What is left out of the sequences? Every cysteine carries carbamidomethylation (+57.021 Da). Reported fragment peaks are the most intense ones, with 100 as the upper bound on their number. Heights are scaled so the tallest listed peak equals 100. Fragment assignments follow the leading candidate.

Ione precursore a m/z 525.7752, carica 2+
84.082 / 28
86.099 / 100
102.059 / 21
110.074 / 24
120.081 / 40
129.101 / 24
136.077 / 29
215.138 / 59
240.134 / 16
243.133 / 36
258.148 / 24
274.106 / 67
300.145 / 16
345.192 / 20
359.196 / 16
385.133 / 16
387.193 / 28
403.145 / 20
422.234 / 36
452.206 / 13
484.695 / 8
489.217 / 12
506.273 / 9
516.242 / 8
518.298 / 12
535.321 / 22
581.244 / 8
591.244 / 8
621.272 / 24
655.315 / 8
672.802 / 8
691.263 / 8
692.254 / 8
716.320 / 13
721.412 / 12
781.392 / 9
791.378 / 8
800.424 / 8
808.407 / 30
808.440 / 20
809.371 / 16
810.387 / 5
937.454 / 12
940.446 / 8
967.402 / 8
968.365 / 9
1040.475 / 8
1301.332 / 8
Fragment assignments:
422.234,y3
535.321,y4
808.407,y7
937.454,y8
243.133,b2
387.193,b4
129.101,y1-H2O
258.148,y2-NH3
518.298,y4-NH3
791.378,y7-NH3
215.138,a2
403.145,int(ESGE)
86.099,immonium L/I
120.081,immonium F
First choice: IESGELFQK
Conf.: confident, 99%
Modifications: none
Formula: C47H75N11O16
Monoisotopic mass: 1049.5393 Da
Matched intensity: 48%
Backbone bonds with an ion: 5 of 8
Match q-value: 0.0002
Species: Bacillus subtilis
Observed mass: 1049.536 Da
Residues whose order the peaks leave open: S3-G4, F7-K9

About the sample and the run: Biological source: Bacillus subtilis. Recorded for this sample: extract: phosphopeptide enrichment. The digest was prepared with trypsin. Mass spectrometer: TripleTOF 5600.